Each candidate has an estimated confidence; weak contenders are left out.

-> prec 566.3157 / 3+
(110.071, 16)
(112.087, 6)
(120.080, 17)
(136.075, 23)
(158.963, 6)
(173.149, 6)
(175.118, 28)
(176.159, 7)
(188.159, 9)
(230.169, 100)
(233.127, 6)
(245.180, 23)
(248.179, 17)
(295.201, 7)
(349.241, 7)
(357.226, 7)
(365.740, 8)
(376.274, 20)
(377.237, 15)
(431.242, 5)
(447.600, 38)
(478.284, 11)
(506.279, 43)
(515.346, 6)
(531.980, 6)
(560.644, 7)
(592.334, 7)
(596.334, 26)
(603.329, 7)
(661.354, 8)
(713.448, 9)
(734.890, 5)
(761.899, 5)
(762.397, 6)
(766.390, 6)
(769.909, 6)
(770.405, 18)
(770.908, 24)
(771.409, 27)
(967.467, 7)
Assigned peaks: y1 at 175.12; y4++ at 365.74; y8++ at 596.33; b1 at 377.24; b2 at 506.28; b3 at 603.33; b4 at 766.39; b6 at 967.47; y2-NH3 at 515.35; y4-NH3 at 713.45; y4-NH3++ at 357.23; a1 at 349.24; a2 at 478.28; p-NH3+++ at 560.64; R-NH3 immonium at 112.09; F immonium at 120.08; Y immonium at 136.08; whole tag at 230.17
Candidates:
1. [+229.1629]-FEPYSNPTK[+229.1629]R (confident)
Theoretical neutral mass: 1695.9350 Da
Mass error: -5.7 ppm
Matched intensity: 55%
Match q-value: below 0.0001
Protein's organism: Mus musculus
Stretches of unproven order: S5-N6, P7-K9

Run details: In terms of species, the sample is from Mus musculus. Peptides were produced with trypsin as the protease. Note that the data were acquired on Q Exactive Plus with HCD fragmentation.